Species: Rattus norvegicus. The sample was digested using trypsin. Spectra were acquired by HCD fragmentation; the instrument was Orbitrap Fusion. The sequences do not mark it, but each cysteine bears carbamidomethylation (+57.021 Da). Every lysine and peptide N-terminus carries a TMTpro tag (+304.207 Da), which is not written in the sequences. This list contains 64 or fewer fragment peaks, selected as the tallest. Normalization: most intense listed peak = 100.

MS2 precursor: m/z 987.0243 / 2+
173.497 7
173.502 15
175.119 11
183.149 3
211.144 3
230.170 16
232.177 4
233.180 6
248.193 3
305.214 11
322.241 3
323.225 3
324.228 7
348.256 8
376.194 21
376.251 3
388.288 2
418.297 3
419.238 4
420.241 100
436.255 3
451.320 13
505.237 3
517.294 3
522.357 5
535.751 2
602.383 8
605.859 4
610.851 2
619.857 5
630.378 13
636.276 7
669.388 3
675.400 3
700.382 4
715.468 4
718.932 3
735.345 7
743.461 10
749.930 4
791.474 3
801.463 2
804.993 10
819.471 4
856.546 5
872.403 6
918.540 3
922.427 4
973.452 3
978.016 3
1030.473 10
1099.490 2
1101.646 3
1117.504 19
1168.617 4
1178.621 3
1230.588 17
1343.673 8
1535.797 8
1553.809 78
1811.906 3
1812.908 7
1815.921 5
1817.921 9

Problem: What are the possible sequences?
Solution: DPLLLSGTHVMEGSGR
Probability: 0.99
Other possibilities: n/a

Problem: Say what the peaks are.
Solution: [(175.12, "y1"), (183.15, "internal PL-CO"), (211.14, "internal PL"), (305.21, "whole tag"), (324.23, "internal PLL"), (376.19, "y4"), (420.24, "b1"), (505.24, "y5"), (517.29, "b2"), (602.38, "a3"), (610.85, "b9-H2O(2+)"), (619.86, "b9(2+)"), (630.38, "b3"), (636.28, "y6"), (669.39, "b10(2+)"), (715.47, "a4"), (735.35, "y7"), (743.46, "b4"), (856.55, "b5"), (872.40, "y8"), (973.45, "y9"), (978.02, "precursor-H2O(2+)"), (1030.47, "y10"), (1099.49, "y11-H2O"), (1101.65, "b8"), (1117.50, "y11"), (1230.59, "y12"), (1343.67, "y13"), (1535.80, "y15-H2O"), (1553.81, "y15")]

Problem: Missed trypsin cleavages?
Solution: No missed cleavages.

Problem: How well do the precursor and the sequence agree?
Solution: Taking 987.0259 as the calculated m/z, the error equals -1.6 ppm.

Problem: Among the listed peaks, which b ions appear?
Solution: b1, b2, b3, b4, b5, b8, b9 and b10.

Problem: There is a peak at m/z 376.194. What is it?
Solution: m/z: 376.194 | Ion: y4 | Description: the last 4 residues (GSGR), charge 1+